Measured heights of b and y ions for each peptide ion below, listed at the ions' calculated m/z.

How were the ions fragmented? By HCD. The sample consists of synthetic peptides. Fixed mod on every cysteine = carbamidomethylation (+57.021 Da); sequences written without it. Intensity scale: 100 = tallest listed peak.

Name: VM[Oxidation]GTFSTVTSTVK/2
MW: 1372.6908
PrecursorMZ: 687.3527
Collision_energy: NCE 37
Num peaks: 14
147.113 45 y1
246.181 30 y2
247.111 85 b2
304.133 30 b3
347.229 35 y3
405.180 15 b4
434.261 65 y4
535.309 100 y5
634.377 35 y6
735.425 35 y7
822.457 75 y8
969.525 55 y9
1070.573 15 y10
1127.594 60 y11

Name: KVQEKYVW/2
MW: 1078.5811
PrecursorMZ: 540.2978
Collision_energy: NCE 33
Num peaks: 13
205.097 100 y1
228.171 12 b2
304.166 37 y2
356.229 12 b3
438.253 25 b7²⁺
476.250 19 y7²⁺
485.272 37 b4
595.324 25 y4
613.367 44 b5
776.430 37 b6
852.425 19 y6
875.499 56 b7
951.493 25 y7

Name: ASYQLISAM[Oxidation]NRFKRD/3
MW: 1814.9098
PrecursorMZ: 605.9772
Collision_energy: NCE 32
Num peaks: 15
134.045 4 y1
159.076 8 b2
322.140 3 b3
418.241 2 y3
450.198 8 b4
491.748 2 y7²⁺
527.267 8 y8²⁺
563.282 8 b5
570.783 47 y9²⁺
627.325 83 y10²⁺
676.366 4 b6
683.867 100 y11²⁺
747.896 48 y12²⁺
829.428 19 y13²⁺
872.944 6 y14²⁺

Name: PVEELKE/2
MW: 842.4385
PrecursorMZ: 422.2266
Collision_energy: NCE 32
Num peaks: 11
148.060 41 y1
197.128 78 b2
276.155 100 y2
326.171 51 b3
389.239 44 y3
455.214 95 b4
518.282 21 y4
568.298 14 b5
647.325 58 y5
696.393 37 b6
746.393 47 y6

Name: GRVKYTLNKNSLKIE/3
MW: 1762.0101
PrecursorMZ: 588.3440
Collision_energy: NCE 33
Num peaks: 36
148.060 53 y1
214.130 9 b2
261.145 88 y2
302.682 5 b5²⁺
313.198 5 b3
353.206 13 b6²⁺
389.239 33 y3
409.748 10 b7²⁺
416.250 14 y7²⁺
441.293 23 b4
466.769 9 b8²⁺
473.272 11 y8²⁺
529.814 2 y9²⁺
530.817 43 b9²⁺
580.338 3 y10²⁺
587.838 41 b10²⁺
589.356 14 y5
604.357 18 b5
631.354 39 b11²⁺
661.869 5 y11²⁺
687.896 100 b12²⁺
703.398 29 y6
705.404 15 b6
751.944 76 b13²⁺
775.451 2 y13²⁺
808.486 7 b14²⁺
818.488 26 b7
831.493 11 y7
932.531 25 b8
945.536 11 y8
1058.620 2 y9
1060.626 7 b9
1159.668 1 y10
1174.669 2 b10
1261.701 1 b11
1374.785 3 b12

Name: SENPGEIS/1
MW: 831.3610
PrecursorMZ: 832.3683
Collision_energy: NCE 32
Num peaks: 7
217.082 17 b2
331.125 19 b3
485.199 8 b5
502.251 100 y5
614.242 35 b6
616.294 7 y6
727.326 12 b7

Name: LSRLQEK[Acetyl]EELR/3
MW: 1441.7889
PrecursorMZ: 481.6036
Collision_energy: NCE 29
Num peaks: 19
175.119 8 y1
201.123 3 b2
288.203 17 y2
299.687 2 b5²⁺
357.224 6 b3
358.701 7 y5²⁺
364.208 2 b6²⁺
417.246 19 y3
449.261 4 b7²⁺
470.309 3 b4
546.288 45 y4
598.367 11 b5
621.844 15 y9²⁺
665.360 100 y10²⁺
716.394 16 y5
727.410 15 b6
845.436 10 y6
897.515 2 b7
1155.600 1 b9

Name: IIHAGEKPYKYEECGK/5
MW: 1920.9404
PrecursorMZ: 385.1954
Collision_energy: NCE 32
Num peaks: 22
147.113 52 y1
182.586 4 y3²⁺
204.134 46 y2
364.165 72 y3
364.234 8 b3
391.846 40 y9³⁺
457.208 16 y7²⁺
493.208 48 y4
496.566 4 y12³⁺
520.245 26 y13³⁺
538.740 28 y8²⁺
565.931 52 y14³⁺
587.266 87 y9²⁺
621.336 6 b6
622.250 53 y5
651.313 14 y10²⁺
744.345 14 y12²⁺
779.864 14 y13²⁺
785.313 100 y6
913.408 48 y7
1076.472 23 y8
1173.525 15 y9